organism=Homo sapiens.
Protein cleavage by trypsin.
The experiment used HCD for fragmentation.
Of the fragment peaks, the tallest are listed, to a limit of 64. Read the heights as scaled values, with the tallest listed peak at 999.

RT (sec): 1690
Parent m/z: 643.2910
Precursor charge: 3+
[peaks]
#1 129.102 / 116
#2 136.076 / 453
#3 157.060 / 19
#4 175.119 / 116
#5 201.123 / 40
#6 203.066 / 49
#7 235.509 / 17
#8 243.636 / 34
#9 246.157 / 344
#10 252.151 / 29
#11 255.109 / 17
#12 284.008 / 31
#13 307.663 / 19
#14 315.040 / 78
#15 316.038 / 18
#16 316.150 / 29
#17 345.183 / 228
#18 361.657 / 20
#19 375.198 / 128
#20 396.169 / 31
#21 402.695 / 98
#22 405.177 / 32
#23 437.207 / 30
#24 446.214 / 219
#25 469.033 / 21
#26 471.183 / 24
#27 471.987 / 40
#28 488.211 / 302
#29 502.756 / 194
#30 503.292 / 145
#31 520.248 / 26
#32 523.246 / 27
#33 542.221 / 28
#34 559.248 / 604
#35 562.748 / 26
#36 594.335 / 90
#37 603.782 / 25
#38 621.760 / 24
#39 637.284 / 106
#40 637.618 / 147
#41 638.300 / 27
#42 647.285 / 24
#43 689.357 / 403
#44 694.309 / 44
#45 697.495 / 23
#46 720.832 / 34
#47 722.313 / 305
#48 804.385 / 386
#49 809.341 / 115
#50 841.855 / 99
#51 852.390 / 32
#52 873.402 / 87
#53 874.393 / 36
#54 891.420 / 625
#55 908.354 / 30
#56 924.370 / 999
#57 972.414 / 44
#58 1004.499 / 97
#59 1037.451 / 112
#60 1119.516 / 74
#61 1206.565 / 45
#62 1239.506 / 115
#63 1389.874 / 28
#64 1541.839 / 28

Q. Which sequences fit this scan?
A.
#1 RDTDAYSDLSDGEKEAR 0.99

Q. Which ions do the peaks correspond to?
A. Y immonium at 136.076 | y1 at 175.119 | LS internal at 201.123 | SD internal at 203.066 | y4-NH3 2+ at 243.636 | y2 at 246.157 | y4 2+ at 252.151 | b2-NH3 at 255.109 | y5-H2O 2+ at 307.663 | SDL internal at 316.150 | y6 2+ at 345.183 | b6 2+ at 361.657 | y3 at 375.198 | b7-H2O 2+ at 396.169 | y7 2+ at 402.695 | b7 2+ at 405.177 | y8-H2O 2+ at 437.207 | y8 2+ at 446.214 | b4-NH3 at 471.183 | b4 at 488.211 | y9 2+ at 502.756 | y4 at 503.292 | b5-NH3 at 542.221 | b5 at 559.248 | b10 2+ at 562.748 | y11 2+ at 603.782 | prec-H2O 3+ at 637.284 | prec-NH3 3+ at 637.618 | y6 at 689.357 | y13 2+ at 720.832 | b6 at 722.313 | y7 at 804.385 | b7 at 809.341 | b15 2+ at 841.855 | y8-H2O at 873.402 | y8-NH3 at 874.393 | y8 at 891.420 | b8 at 924.370 | y9 at 1004.499 | b9 at 1037.451 | y10 at 1119.516 | y11 at 1206.565 | b11 at 1239.506

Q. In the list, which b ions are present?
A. b4, b5, b6, b7, b8, b9, b10, b11 and b15.

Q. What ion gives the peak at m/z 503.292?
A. m/z 503.292 represents y4, namely the last 4 residues (KEAR), charge 1+.

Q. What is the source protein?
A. Protein FAM131B (FAM131B, Q86XD5), residues 108 to 124.